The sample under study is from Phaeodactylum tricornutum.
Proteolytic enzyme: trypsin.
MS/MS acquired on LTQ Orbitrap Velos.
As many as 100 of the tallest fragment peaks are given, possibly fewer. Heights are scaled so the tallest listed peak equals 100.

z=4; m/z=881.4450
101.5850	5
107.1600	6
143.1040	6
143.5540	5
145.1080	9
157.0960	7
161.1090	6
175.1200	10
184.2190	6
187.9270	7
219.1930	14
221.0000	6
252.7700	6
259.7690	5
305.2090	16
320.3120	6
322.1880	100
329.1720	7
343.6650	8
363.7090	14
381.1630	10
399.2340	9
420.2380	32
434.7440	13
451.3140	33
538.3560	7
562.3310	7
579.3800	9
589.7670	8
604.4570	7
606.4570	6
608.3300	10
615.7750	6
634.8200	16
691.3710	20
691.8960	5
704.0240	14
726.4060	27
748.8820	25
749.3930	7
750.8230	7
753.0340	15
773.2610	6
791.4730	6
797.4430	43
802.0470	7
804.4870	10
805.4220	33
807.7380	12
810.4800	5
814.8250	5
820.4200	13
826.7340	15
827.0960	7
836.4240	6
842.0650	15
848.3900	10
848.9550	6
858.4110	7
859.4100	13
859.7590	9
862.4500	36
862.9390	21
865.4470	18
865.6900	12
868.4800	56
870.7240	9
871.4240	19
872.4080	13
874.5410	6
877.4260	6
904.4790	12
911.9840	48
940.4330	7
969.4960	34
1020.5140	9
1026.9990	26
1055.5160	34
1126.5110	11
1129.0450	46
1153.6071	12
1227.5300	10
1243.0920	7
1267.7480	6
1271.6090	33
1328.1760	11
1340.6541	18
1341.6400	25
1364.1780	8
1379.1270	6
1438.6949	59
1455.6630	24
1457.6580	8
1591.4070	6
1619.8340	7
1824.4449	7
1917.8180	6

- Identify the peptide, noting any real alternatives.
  {"[iTRAQ8plex]-QQVEDGAHVIDINVDDGM[Oxidation]LDGLAAM[Oxidation]QK[iTRAQ8plex]": "secure"}

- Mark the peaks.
  y5 868.4800; b14^2+ 911.9840; b18^2+ 1129.0450; y4 797.4430; b13^2+ 862.4500; b15^2+ 969.4960; b17^2+ 1055.5160; b12^2+ 805.4220; y1 451.3140; b21^2+ 1271.6090; y3 726.4060; b16^2+ 1026.9990; b11^2+ 748.8820; b10^2+ 691.3710; precursor-CH4SO^4+ 865.4470; b9^2+ 634.8200; intact tag 305.2090; y3^2+ 363.7090; y5^2+ 434.7440; precursor-CH4SO^4+ M+1 865.6900; b5 904.4790; y8 1153.6071; y5-CH4SO 804.4870; y4^2+ 399.2340; y2 579.3800; b20^2+ 1243.0920

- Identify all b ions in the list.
  b5, b9, b10, b11, b12, b13, b14, b15, b16, b17, b18, b20 and b21.

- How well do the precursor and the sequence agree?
  The computed m/z is 881.4471; the error is therefore -2.3 ppm.

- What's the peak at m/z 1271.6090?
  m/z 1271.6090 is identified as b21^2+, representing the first 21 residues (QQVEDGAHVIDINVDDGMLDG), charge 2+.

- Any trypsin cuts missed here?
  Zero missed sites.